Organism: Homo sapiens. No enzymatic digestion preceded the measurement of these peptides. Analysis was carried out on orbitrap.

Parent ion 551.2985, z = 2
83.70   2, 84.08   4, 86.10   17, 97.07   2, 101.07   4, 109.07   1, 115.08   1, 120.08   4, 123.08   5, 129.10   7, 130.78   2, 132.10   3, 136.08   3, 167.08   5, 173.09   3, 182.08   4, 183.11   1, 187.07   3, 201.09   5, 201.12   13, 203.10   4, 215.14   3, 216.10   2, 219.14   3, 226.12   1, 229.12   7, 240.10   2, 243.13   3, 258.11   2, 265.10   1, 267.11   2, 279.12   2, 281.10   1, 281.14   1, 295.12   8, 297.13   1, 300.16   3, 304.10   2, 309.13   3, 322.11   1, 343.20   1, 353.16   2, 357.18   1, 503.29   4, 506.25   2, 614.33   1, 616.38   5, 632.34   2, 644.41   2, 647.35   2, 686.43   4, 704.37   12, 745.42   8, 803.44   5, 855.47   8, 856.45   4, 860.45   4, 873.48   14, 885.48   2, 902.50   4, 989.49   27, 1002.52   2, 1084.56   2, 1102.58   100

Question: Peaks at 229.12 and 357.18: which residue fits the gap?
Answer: Delta = 128.06; match: glutamine (Q) (residue mass 128.06).

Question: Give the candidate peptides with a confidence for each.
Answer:
1. VEQELRSQI: almost certain, 98%

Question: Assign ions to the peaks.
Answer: 86.10 is imm(L/I), 101.07 is imm(Q), 132.10 is y_1, 201.12 is a_2, 229.12 is b_2, 243.13 is y_2-NH3, 357.18 is b_3, 503.29 is y_4, 616.38 is y_5, 745.42 is y_6, 855.47 is y_7-H2O, 856.45 is y_7-NH3, 873.48 is y_7, 1002.52 is y_8

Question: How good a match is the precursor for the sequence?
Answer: The theoretical m/z is 551.2986, which gives an error of -0.1 ppm.

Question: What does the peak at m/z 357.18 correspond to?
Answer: The ion b_3 gives the peak at m/z 357.18; it corresponds to the first 3 residues (VEQ), charge 1+.

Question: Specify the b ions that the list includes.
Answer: b2 and b3.

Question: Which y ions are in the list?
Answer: y1, y4, y5, y6, y7 and y8.